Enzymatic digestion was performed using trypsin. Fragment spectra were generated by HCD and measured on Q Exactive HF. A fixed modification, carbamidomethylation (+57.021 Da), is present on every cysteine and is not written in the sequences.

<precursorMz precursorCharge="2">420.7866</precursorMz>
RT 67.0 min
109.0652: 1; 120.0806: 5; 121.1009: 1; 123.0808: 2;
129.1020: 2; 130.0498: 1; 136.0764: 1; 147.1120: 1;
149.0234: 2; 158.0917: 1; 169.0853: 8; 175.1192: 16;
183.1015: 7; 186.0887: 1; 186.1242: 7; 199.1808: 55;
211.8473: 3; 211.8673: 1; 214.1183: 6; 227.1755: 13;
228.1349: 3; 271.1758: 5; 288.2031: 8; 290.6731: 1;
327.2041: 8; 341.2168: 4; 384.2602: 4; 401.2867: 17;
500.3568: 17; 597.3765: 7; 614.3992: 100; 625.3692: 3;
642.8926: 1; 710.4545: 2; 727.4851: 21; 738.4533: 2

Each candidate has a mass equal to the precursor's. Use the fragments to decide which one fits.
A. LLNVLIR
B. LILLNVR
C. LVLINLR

Answer: A (LLNVLIR). b and y ions matched in the spectrum: 8 for A, 4 for B and 3 for C.

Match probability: 0.90
Marked peaks:
y1: 175.12
y2: 288.20
y3: 401.29
y4: 500.36
y5: 614.40
y6: 727.49
b2: 227.18
b3: 341.22
y1-NH3: 158.09
y2-NH3: 271.18
y3-NH3: 384.26
y5-NH3: 597.38
y6-NH3: 710.45
a2: 199.18
internal-NV-CO: 186.12
internal-NV: 214.12
internal-LN: 228.13
internal-LNV: 327.20